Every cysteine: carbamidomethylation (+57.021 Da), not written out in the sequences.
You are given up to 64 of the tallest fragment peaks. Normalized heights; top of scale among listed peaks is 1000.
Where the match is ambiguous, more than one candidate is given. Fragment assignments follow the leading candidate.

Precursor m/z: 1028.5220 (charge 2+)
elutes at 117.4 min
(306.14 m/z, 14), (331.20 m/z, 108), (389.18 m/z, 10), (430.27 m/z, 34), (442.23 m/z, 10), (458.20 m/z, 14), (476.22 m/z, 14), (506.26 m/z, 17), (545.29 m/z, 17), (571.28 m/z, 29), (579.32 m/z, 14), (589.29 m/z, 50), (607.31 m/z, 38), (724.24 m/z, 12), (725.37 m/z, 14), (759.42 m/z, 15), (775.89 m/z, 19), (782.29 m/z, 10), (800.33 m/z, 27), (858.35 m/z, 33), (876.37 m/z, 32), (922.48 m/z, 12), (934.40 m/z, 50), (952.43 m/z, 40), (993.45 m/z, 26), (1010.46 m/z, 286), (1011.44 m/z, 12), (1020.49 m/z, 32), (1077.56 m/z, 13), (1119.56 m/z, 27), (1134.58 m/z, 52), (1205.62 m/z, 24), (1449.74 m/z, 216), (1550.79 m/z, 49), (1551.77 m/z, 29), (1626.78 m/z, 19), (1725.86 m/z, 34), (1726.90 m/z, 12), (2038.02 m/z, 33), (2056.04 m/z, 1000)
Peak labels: y3 +PSK at 331.20; y4 +V at 430.27; y5 +D at 545.29; y7 +TL at 759.42; y10 +NGF at 1077.56; y11 +G at 1134.58; y12 +A at 1205.62; y14 +PF at 1449.74; y14²⁺ at 725.37; y15 +T at 1550.79; y15²⁺ at 775.89; b5 at 506.26; b6 +T at 607.31; b9 +PFA at 922.48; b16 at 1626.78; b17 +V at 1725.86; b6-H2O at 589.29; precursor at 2056.04; TGF internal at 306.14
Leading candidate: ISTGFTPFAGNGFTLDVPSK, 0.90
PTMs: none
Calculated mass: 2055.0313 Da
Intensity explained: 70%
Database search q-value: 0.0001
Neutral mass: 2055.029 Da
Order not shown by the fragments: I1-F5, P7-F8, N11-F13, T14-L15, P18-K20

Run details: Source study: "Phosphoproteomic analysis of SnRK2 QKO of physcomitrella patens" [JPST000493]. Sample details: organism: Physcomitrella patens. Proteolytic enzyme: trypsin. Recorded on TripleTOF 5600.